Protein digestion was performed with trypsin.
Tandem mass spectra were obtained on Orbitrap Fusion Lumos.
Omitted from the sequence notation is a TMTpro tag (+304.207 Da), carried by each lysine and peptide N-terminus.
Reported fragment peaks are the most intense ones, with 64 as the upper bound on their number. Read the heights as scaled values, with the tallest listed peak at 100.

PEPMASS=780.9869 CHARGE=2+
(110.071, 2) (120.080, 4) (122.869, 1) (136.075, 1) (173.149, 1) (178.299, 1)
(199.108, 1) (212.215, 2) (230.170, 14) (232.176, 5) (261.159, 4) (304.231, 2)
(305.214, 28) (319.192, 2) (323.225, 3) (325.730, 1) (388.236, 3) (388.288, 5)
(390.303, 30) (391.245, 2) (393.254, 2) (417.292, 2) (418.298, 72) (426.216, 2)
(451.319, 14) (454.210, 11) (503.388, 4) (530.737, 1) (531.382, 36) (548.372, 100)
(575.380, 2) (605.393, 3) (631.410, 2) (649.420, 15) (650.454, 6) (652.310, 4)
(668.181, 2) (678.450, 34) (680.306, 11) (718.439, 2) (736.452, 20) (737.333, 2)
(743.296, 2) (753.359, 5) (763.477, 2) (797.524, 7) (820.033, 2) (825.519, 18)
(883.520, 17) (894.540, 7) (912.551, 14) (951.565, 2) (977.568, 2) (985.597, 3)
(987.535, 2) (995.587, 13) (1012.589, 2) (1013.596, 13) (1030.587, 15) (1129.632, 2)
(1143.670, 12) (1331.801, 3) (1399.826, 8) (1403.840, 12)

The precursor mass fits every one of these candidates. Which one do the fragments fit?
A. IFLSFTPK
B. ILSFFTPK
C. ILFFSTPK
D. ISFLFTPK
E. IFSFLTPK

Result: C, ILFFSTPK.

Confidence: confident
Assignments:
120.080  imm F
199.108  internal-TP
261.159  internal-LF
305.214  tag ion
390.303  a1
418.298  b1
451.319  y1
503.388  a2
531.382  b2
548.372  y2
631.410  y3-H2O
649.420  y3
650.454  a3
678.450  b3
718.439  y4-H2O
736.452  y4
797.524  a4
825.519  b4
883.520  y5
894.540  b5-H2O
912.551  b5
985.597  a6
995.587  b6-H2O
1013.596  b6
1030.587  y6
1143.670  y7